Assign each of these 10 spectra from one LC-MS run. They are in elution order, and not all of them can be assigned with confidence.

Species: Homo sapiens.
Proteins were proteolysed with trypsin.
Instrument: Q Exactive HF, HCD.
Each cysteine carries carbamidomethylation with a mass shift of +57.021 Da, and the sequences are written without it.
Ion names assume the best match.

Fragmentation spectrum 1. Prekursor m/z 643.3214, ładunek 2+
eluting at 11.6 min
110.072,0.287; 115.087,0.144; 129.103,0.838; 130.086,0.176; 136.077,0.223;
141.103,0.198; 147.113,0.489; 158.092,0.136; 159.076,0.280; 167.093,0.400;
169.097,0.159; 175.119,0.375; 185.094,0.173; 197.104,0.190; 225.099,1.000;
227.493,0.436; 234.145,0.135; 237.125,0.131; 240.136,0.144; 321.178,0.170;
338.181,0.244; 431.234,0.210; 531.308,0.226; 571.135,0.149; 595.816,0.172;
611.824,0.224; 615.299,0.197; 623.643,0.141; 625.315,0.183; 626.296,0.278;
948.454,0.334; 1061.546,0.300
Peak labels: 147.113: y1 +K, 234.145: y2 +S, 321.178: y3 +S, 531.308: y5 +PL, 948.454: y9, 1061.546: y10 +I, 225.099: b2 +SH, 338.181: b3 +I, 129.103: y1-H2O, 130.086: y1-NH3, 197.104: a2, 110.072: immonium H
Top candidate: SHISDQSPLSSK, 90%
Chemical formula: C53H88N16O21 | Calculated mass: 1284.6310 Da | Residues whose order the peaks leave open: S1-H2, S4-S7, P8-L9

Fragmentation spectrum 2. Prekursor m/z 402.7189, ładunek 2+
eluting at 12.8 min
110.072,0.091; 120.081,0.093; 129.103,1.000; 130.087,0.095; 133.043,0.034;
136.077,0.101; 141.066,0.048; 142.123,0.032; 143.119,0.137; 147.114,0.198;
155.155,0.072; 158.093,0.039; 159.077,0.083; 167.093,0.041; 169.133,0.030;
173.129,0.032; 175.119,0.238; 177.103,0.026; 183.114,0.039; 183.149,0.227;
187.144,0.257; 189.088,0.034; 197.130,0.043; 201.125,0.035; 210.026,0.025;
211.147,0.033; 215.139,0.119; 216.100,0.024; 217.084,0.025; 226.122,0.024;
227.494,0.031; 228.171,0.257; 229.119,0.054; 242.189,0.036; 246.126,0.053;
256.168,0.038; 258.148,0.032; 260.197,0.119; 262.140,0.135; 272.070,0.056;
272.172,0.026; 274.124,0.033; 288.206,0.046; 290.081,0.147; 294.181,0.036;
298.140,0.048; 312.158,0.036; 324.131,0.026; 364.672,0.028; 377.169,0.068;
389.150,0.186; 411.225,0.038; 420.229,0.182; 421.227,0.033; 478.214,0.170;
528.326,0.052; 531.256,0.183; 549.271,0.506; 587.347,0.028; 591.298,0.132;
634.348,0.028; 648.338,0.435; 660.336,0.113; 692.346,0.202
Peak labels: no assignments
Top candidate: no reliable match

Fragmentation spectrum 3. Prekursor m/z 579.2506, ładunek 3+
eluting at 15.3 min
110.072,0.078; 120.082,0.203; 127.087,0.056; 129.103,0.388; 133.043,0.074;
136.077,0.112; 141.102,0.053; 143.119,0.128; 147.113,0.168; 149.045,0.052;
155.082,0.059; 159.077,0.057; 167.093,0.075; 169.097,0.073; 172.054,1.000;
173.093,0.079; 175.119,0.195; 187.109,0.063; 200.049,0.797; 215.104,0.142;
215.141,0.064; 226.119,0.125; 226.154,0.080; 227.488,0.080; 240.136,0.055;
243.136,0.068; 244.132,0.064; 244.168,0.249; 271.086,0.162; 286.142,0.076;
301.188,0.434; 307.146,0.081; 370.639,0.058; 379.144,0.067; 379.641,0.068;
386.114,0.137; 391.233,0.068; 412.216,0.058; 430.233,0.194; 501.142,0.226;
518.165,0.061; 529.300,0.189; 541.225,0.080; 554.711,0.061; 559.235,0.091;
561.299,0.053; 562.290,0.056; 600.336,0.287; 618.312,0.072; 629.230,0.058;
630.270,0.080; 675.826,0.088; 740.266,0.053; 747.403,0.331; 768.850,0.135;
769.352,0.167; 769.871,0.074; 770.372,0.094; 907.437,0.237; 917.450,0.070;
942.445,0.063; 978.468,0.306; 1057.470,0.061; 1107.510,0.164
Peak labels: 147.113: y1 +K, 244.168: y2 +P, 187.109: y3++ +E, 244.132: b2 +KD, 173.093: b3++ +T, 129.103: y1-H2O, 630.270: y10-H2O++, 226.119: b2-H2O, 133.043: immonium C(cam)
Top candidate: KDTNKDEEECNEPK, 45%

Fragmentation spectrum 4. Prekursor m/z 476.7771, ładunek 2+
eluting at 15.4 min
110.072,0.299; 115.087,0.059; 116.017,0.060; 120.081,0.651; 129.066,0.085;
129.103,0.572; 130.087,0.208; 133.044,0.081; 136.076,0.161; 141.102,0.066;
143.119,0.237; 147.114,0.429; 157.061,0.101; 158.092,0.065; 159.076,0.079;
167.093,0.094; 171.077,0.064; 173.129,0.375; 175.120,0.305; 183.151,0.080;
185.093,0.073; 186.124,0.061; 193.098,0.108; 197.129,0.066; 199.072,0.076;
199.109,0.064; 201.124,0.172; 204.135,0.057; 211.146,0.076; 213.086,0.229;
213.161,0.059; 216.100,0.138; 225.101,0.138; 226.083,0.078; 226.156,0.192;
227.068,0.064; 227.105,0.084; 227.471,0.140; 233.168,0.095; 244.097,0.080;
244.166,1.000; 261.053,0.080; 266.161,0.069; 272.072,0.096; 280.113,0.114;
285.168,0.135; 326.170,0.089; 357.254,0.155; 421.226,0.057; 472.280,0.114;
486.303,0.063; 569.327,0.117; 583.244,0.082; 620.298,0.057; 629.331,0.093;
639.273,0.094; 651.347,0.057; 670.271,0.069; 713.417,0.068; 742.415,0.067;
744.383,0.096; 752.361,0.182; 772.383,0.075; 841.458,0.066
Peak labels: no assignments
Top candidate: none found

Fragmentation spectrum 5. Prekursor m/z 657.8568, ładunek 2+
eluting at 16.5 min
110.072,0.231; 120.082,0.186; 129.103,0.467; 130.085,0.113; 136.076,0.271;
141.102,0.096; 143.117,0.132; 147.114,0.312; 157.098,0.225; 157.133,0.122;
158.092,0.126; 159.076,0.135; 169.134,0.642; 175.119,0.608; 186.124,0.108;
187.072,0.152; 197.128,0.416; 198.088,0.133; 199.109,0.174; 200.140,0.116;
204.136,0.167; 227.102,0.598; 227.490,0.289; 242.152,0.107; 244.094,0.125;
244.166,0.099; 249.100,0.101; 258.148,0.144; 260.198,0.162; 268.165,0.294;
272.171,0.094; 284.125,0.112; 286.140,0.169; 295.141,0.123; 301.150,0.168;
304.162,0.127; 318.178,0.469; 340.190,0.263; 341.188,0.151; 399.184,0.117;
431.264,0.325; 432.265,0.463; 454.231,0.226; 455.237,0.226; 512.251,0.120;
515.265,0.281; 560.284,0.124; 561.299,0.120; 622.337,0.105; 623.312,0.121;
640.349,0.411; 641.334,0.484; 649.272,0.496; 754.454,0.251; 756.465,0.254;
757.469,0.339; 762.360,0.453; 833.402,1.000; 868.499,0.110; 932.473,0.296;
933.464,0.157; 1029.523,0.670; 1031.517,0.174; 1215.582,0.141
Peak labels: no assignments
Top candidate: unassigned
Part of the spectrum fits: VGEPVALSEEER (2+, m/z 657.83): 157.098: b2, 175.119: y1, 286.140: b3, 304.162: y2, 762.360: y6, 833.402: y7, 932.473: y8, 1029.523: y9, 1215.582: y11

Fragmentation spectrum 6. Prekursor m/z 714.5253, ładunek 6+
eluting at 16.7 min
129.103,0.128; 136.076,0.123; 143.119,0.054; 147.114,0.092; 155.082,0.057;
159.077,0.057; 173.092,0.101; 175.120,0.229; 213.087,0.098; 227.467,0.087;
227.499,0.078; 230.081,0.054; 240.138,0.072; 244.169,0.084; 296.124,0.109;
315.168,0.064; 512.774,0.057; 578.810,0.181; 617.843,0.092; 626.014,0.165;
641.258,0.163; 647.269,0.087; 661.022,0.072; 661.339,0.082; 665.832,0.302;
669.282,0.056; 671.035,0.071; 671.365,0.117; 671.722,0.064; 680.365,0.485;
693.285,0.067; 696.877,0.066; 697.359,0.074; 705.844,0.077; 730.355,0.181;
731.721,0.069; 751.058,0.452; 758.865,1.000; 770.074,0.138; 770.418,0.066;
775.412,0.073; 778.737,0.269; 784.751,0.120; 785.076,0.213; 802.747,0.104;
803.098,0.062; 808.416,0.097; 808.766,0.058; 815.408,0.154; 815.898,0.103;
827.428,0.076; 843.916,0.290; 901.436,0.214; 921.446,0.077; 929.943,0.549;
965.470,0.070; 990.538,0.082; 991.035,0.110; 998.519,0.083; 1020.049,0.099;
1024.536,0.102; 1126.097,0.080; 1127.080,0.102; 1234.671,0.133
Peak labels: no assignments
Top candidate: unknown

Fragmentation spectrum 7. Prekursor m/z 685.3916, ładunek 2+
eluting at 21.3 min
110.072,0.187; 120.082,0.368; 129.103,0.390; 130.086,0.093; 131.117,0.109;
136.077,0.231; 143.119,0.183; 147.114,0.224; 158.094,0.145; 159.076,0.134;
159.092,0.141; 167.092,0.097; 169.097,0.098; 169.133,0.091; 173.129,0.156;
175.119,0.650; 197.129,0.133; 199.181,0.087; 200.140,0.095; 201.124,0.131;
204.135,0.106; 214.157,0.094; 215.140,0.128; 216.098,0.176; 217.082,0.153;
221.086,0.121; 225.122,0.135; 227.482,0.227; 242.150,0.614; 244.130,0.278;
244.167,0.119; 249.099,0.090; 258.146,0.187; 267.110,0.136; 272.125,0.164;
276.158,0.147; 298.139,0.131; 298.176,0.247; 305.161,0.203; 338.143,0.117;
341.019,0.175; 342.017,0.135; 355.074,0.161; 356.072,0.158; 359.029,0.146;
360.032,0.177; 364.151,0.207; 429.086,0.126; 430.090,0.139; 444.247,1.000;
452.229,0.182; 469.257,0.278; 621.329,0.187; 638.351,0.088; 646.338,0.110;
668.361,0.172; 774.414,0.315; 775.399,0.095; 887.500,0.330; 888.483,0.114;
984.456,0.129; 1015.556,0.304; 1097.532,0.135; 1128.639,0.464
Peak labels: 175.119: y1 +R, 774.414: y6, 887.500: y7 +I, 1015.556: y8 +Q, 1128.639: y9 +L, 242.150: b2 +IQ, 158.094: y1-NH3, 225.122: b2-NH3, 214.157: a2
Top candidate: IQLQIQETLQR, 80%

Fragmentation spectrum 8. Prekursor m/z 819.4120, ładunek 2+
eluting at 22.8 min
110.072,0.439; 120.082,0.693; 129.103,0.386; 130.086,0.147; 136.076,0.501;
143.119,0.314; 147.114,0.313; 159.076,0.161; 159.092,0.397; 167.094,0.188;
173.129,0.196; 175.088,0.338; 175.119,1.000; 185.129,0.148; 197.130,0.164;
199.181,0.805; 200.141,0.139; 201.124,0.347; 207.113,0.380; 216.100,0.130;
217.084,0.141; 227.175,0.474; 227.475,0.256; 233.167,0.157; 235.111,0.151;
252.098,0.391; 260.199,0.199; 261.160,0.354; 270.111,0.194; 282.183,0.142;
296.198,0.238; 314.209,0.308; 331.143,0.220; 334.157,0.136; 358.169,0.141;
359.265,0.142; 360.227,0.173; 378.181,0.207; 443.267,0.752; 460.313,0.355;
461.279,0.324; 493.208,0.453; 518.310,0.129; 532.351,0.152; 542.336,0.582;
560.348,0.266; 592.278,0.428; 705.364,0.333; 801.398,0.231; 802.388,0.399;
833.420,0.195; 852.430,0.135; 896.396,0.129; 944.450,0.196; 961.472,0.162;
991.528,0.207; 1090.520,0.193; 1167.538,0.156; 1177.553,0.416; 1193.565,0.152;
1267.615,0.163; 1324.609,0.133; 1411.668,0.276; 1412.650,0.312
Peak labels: no assignments
Top candidate: unidentified

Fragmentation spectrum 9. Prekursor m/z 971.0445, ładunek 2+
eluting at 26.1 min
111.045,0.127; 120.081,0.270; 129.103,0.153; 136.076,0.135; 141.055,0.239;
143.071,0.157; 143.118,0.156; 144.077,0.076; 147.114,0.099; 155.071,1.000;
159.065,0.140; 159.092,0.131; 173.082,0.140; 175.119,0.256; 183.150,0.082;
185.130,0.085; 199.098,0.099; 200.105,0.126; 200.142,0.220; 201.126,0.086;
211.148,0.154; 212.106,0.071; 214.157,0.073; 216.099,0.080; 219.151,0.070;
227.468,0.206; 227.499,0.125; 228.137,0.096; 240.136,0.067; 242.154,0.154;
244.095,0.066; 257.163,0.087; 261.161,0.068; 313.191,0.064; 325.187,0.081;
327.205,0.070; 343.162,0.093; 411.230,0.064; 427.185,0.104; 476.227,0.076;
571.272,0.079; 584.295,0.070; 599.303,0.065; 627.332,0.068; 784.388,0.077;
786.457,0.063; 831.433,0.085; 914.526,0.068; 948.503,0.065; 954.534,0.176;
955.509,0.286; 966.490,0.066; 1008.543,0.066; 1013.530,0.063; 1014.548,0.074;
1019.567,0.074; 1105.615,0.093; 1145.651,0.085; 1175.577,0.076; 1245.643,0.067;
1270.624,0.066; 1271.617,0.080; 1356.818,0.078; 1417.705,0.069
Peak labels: no assignments
Top candidate: none found

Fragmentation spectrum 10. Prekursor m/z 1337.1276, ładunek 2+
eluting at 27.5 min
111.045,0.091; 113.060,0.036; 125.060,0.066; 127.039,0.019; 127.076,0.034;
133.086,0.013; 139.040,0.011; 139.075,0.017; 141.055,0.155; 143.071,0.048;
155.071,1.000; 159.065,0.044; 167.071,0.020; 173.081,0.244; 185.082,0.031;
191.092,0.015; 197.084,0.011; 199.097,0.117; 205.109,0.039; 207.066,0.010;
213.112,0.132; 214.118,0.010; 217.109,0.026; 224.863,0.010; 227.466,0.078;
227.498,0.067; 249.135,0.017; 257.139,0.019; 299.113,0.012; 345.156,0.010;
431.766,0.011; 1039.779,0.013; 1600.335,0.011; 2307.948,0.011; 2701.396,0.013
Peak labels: no assignments
Top candidate: no reliable match